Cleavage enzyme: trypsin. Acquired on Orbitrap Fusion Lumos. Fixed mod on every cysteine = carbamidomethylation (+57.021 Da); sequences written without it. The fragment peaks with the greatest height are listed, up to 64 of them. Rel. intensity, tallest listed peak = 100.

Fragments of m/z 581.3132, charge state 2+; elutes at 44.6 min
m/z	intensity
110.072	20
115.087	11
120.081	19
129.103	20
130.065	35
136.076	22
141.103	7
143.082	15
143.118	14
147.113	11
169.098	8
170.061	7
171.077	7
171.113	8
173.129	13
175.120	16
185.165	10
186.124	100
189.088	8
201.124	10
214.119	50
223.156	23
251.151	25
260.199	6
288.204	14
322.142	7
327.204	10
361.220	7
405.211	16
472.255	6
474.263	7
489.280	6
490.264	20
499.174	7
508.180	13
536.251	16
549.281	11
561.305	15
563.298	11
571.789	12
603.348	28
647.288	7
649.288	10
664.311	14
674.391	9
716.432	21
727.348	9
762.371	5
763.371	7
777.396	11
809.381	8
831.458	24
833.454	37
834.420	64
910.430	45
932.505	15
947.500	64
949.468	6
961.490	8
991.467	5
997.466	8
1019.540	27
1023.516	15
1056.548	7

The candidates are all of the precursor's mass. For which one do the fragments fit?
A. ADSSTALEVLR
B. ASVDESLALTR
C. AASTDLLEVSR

Answer: C, AASTDLLEVSR.

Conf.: high
Assigned peaks: 603.35 = y5+, 1019.54 = y9+, 831.46 = y7+, 716.43 = y6+, 490.26 = y4+, 175.12 = y1+, 143.08 = b2+, 932.51 = y8+, 115.09 = a2+, 361.22 = y3+, 472.26 = y4-H2O+